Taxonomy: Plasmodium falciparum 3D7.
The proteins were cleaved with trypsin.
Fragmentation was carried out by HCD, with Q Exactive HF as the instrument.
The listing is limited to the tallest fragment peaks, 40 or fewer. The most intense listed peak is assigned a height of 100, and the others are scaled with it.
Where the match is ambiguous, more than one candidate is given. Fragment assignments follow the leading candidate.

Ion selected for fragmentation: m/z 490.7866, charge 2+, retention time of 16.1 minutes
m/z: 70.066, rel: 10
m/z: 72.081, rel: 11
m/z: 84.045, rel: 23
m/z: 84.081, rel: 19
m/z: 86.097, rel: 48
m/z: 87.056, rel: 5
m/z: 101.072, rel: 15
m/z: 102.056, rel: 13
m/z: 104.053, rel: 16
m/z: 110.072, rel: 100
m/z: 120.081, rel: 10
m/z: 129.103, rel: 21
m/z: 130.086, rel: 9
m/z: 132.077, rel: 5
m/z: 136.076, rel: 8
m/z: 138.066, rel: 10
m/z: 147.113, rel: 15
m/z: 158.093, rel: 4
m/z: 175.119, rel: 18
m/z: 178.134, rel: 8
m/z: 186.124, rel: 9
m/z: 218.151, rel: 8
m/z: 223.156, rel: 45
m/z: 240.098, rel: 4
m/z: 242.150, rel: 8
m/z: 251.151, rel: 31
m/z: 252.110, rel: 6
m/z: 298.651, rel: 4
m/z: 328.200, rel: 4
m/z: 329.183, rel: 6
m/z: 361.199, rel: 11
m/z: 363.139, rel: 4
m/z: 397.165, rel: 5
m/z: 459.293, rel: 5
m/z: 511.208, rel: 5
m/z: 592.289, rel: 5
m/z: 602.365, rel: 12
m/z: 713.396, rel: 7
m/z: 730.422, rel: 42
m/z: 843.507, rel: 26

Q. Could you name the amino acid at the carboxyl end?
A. Arginine (R)

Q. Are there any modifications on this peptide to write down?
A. No, nothing to report.

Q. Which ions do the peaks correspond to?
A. 175.119 y1, 602.365 y5, 730.422 y6, 843.507 y7, 251.151 b2, 158.093 y1-NH3, 713.396 y6-NH3, 361.199 b3-H2O, 223.156 a2, 242.150 int(LQ), 72.081 imm(V), 84.045 imm(Q-NH3), 86.097 imm(L/I), 87.056 imm(N), 101.072 imm(Q), 110.072 imm(H)

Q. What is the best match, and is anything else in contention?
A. HLQLNVTR (prob. 99%)

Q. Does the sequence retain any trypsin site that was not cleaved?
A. Missed sites: 0.